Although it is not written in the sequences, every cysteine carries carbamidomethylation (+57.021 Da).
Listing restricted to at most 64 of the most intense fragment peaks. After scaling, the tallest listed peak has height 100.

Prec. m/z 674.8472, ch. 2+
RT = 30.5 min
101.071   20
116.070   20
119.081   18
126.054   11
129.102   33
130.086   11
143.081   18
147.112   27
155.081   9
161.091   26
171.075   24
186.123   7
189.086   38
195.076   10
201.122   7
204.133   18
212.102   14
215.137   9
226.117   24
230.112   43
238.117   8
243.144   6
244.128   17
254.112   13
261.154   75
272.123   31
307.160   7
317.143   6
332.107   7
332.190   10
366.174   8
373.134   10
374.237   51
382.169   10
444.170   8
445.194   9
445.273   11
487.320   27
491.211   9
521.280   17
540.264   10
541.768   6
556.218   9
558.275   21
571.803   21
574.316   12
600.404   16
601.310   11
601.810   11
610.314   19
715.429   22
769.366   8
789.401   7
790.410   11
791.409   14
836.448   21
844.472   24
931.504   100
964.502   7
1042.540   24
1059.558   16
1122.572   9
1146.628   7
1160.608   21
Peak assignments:
- y1, 147.112
- y2, 261.154
- y3, 374.237
- y4, 487.320
- y5, 600.404
- y6, 715.429
- y7, 844.472
- y8, 931.504
- y9, 1059.558
- y10, 1160.608
- b2, 189.086
- y1-H2O, 129.102
- y1-NH3, 130.086
- y2-H2O, 243.144
- y2-NH3, 244.128
- y9-NH3, 1042.540
- y9-H2O^2, 521.280
- y10-H2O^2, 571.803
- b2-H2O, 171.075
- b3-H2O, 272.123
- a2, 161.091
- internal TQ-H2O, 212.102
- internal TQ, 230.112
- internal TQS, 317.143
- internal SED, 332.107
- internal SEDL, 445.194
- Q immonium, 101.071
Putative IDs: {"STTQSEDLLINK": "confident"}
Molecular formula: C56H97N15O23 | Precursor error: -6.2 ppm | From protein: aldehyde dehydrogenase (NAD(+)) (LOC116299278, A0A6P8I715) | Observed mass: 1347.680 Da | Termini: one end was not made by the enzyme

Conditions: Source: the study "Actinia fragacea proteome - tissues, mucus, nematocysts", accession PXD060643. In terms of species, the sample is from Actinia fragacea. Conditions of this sample: extract: SDT buffer protein extract, trypsin digest. Digested with trypsin. Peptides were fragmented with HCD and the spectra were recorded on Q Exactive HF.